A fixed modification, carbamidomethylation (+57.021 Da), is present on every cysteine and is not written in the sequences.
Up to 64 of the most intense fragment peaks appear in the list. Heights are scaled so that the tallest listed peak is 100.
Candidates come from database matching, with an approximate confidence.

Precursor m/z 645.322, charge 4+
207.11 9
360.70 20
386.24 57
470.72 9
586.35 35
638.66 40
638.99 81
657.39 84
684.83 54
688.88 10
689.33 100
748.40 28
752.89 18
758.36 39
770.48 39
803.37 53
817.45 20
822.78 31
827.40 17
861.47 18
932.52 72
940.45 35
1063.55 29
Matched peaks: y6 = 689.33; y7 = 803.37; y8 = 940.45; y8++ = 470.72; y11++ = 684.83; y12++ = 758.36; b6 = 748.40; b7 = 861.47; b8 = 932.52; b9 = 1063.55
Shortlist: {"VSYRELLAMFWELHNPTQGMR": 0.90}
Modifications: none
Calculated monoisotopic mass: 2577.2621 Da
Share of listed intensity explained: 49%
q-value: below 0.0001
Protein match: Peptide methionine sulfoxide reductase MsrA (msrA, Q88QZ8)
Protein positions: 114-134
Protein's organism: Pseudomonas putida
Measured neutral mass: 2577.259 Da
Stretches of unproven order: V1-L6, W11-L13, P16-R21

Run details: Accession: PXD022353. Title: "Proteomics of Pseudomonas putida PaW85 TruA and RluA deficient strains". The sample comes from Pseudomonas putida KT2440. Sample conditions: strain: PaW85 (KT2440 isogenic); material: whole cells; genotype: truA deletion; medium: M9 glucose + casamino acids; time: mid-log phase. The proteins were cleaved with trypsin. Run on LTQ Orbitrap XL.